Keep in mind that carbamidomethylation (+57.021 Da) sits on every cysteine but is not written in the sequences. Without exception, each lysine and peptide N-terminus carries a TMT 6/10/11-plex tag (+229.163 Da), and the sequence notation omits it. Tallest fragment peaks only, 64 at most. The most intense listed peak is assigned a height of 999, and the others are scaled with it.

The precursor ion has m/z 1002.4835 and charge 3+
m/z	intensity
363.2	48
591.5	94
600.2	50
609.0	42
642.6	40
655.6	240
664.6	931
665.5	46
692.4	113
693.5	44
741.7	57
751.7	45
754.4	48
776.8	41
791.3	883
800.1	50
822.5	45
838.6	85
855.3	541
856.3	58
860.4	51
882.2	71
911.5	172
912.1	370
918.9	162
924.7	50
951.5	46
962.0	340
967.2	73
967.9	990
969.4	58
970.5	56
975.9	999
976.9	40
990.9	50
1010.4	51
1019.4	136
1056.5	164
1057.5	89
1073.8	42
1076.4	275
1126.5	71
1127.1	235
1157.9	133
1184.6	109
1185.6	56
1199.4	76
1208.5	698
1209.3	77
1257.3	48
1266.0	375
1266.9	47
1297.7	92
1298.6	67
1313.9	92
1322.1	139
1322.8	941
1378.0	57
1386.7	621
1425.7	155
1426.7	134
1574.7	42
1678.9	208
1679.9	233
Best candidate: FEGEPATHTQPGVQLQSNTYDLQES
Est. probability: 99%
Theoretical neutral mass: 3004.4253 Da
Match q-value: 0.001
From protein: Septin-6 (SEPTIN6, Q14141)
Location: 67-91
Species: Homo sapiens
Peptide ends: one end was not made by the enzyme
Peak assignments:
- 363.2: y3
- 591.5: y5 or b9-H2O++
- 655.6: b10-H2O++
- 664.6: b10++
- 692.4: b4
- 693.5: b4 13C
- 741.7: b12++
- 754.4: y6
- 791.3: b13++
- 855.3: y7 or b14++
- 860.4: b6
- 911.5: b15++
- 951.5: y8-H2O
- 969.4: y8
- 975.9: b16++
- 1019.4: b17++
- 1056.5: y9
- 1057.5: y9 13C
- 1073.8: y19++
- 1076.4: b18++
- 1126.5: b19++
- 1157.9: y21++
- 1184.6: y10
- 1185.6: y10 13C
- 1208.5: b20++
- 1266.0: b21++
- 1297.7: y11
- 1298.6: y11 13C
- 1322.1: b22++
- 1425.7: y12
- 1426.7: y12 13C
- 1678.9: y15
- 1679.9: y15 13C

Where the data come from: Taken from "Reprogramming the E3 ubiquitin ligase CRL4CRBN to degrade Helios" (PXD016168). Source organism: Homo sapiens. Recorded for this sample: run type: fraction series; strain: Jurkat; material: cells; health: T-cell acute lymphoblastic leukemia cell line; time: 4 hours; tmt channels: vehicle (DMSO) x3, ALV1 1 µM, ALV2 1 µM; fraction: 10. Proteins were cut into peptides with trypsin. Acquired on Orbitrap Fusion Lumos with CID. Expect fragment mass errors of up to 0.5 m/z.